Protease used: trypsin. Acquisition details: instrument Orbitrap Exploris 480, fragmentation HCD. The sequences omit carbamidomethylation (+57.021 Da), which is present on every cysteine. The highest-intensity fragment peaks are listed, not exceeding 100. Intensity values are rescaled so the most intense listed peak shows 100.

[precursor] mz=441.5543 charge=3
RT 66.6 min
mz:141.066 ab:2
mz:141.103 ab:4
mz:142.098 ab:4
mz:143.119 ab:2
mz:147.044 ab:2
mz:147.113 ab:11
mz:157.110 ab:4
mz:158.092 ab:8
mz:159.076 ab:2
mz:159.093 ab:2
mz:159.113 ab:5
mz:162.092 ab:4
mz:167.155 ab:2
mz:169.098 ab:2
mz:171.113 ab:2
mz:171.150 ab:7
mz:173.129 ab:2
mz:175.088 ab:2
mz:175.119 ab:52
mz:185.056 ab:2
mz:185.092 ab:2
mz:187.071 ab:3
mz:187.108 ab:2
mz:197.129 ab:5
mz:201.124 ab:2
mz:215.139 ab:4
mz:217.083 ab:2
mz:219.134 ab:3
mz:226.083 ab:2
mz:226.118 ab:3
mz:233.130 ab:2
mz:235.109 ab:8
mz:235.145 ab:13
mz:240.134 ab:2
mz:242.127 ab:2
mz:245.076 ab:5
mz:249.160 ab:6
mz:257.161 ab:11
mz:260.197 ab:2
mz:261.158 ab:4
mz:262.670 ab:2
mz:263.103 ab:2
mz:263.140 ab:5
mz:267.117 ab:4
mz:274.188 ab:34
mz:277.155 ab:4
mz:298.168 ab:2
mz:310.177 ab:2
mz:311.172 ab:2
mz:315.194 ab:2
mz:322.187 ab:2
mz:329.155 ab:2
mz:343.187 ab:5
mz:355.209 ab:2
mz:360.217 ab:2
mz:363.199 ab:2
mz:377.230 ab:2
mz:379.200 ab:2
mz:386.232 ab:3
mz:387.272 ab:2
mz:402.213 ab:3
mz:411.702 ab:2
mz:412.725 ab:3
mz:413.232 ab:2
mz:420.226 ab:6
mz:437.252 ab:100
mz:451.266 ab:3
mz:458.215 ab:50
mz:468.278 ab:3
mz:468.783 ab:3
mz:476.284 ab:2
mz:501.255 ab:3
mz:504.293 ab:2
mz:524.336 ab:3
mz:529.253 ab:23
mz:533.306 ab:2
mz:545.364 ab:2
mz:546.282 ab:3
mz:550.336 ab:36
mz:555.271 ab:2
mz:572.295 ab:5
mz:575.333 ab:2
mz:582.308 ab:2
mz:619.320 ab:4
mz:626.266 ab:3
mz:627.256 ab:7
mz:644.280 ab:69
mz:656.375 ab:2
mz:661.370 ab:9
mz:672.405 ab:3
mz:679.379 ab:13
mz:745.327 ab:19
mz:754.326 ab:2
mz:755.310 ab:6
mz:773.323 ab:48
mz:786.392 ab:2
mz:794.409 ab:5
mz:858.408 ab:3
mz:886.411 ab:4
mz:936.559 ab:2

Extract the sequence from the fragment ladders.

The precursor has m/z 441.5543 and charge 3+, which gives a neutral mass of 1321.641 Da.

Starting from water plus a proton (19.018), the y series reads from the C-terminus:
y1 175.119: +156.101 = R
y2 274.188: +99.069 = V
y3 437.252: +163.064 = Y
y4 550.336: +113.084 = L/I
y5 679.379: +129.043 = E
y6 794.409: +115.030 = D
Gap from the last y ion to MH+: 528.24 = a gap, not read here

b ions, from the N-terminus, starting at a proton (1.007):
b2 343.187: +342.180 = maybe R + W; order not shown
b3 458.215: +115.028 = D
b4 529.253: +71.038 = A
b5 644.280: +115.027 = D
b6 773.323: +129.043 = E
b7 886.411: +113.088 = L/I
Subtracting water and the last b ion from MH+: 418.23 = a gap, not read here

Sequence with mass gaps: [gap 342.180]DADELYVR. L = Leu or Ile.

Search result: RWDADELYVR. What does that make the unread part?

- RW: calculated 342.180, observed 342.180
Whole peptide: calculated 1321.641 Da, measured 1321.641.

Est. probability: 0.99
Peak annotations:
175.119 y1
274.188 y2
437.252 y3
550.336 y4
679.379 y5
794.409 y6
343.187 b2
458.215 b3
529.253 b4
644.280 b5
773.323 b6
886.411 b7
157.110 y1-18
158.092 y1-17
257.161 y2-17
420.226 y3-17
533.306 y4-17
661.370 y5-18
626.266 b5-18
627.256 b5-17
755.310 b6-18
315.194 a2
501.255 a4
745.327 a6
858.408 a7
159.076 internal DA-28
187.071 internal DA
217.083 internal DE-28
235.145 internal YV-28
245.076 internal DE
249.160 internal LY-28
263.140 internal YV
277.155 internal LY
159.093 immonium W